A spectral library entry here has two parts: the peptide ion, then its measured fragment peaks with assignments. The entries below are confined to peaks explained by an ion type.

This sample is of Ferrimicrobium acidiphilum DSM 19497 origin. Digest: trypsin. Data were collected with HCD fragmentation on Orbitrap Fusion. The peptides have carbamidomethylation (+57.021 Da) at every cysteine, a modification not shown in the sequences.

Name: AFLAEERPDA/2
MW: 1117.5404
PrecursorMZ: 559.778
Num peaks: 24
120.081 11 F immonium
157.134 4 internal LA-CO
185.129 6 internal LA
191.118 38 a2
201.087 1 internal AE
213.089 1 internal PD
219.113 47 b2
233.165 3 internal FL-CO
261.160 2 internal FL
302.135 5 y3
332.197 19 b3
403.234 4 b4
441.724 1 y8-H2O^2
450.726 8 y8^2
458.236 7 y4
486.232 2 internal AEER
524.261 2 y9^2
550.773 1 prec-H2O^2
587.280 19 y5
698.310 6 y6-H2O
716.322 52 y6
787.359 100 y7
817.422 4 b7
900.443 68 y8
Chance of being right: 0.99

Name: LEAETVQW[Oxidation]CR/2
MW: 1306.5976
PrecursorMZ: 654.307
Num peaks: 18
173.092 3 internal EA-CO
201.087 4 internal EA
215.139 34 a2
243.135 33 b2
314.173 10 b3
335.148 7 y2
443.215 4 b4
537.224 15 y3
665.285 34 y4
764.351 23 y5
865.403 56 y6
976.427 6 y7-H2O
994.445 34 y7
1047.474 5 y8-H2O
1048.458 5 y8-NH3
1065.482 100 y8
1176.506 6 y9-H2O
1194.524 10 y9
Chance of being right: 0.90